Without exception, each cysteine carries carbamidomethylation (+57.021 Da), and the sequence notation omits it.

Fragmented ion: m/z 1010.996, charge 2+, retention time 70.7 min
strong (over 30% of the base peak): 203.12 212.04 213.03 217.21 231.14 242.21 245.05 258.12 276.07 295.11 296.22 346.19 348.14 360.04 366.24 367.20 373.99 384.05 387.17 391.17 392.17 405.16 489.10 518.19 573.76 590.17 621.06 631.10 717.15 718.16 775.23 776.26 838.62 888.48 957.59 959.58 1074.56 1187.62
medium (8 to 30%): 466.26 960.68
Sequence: VMDPFEDLDALGSILEEK (0.99)
Modified residues: none
Theoretical neutral mass: 2019.9711 Da
Backbone bonds with an ion: 13 of 17
From protein: Deoxyribonucleoside regulator (deoR, P39140)
Observed mass: 2019.977 Da
Labelled peaks:
m/z 203.12: a(2)
m/z 231.14: b(2)
m/z 276.07: y(2)
m/z 346.19: b(3)
m/z 405.16: y(3)
m/z 518.19: y(4)
m/z 590.17: b(5)
m/z 631.10: y(5)
m/z 718.16: y(6)
m/z 775.23: y(7)
m/z 776.26: y(7) 13C
m/z 838.62: y(15)²⁺
m/z 888.48: y(8)
m/z 959.58: y(9)
m/z 960.68: y(9) 13C
m/z 1074.56: y(10)
m/z 1187.62: y(11)

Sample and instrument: The origin of the sample is Bacillus subtilis subsp. subtilis NCIB 3610 = ATCC 6051 = DSM 10. Sample conditions: strain: NCIB 3610; material: pellicle biofilm cells; time: 28 h. Protease: trypsin. Precursors were fragmented using HCD. Fragment tolerance: 0.5 m/z.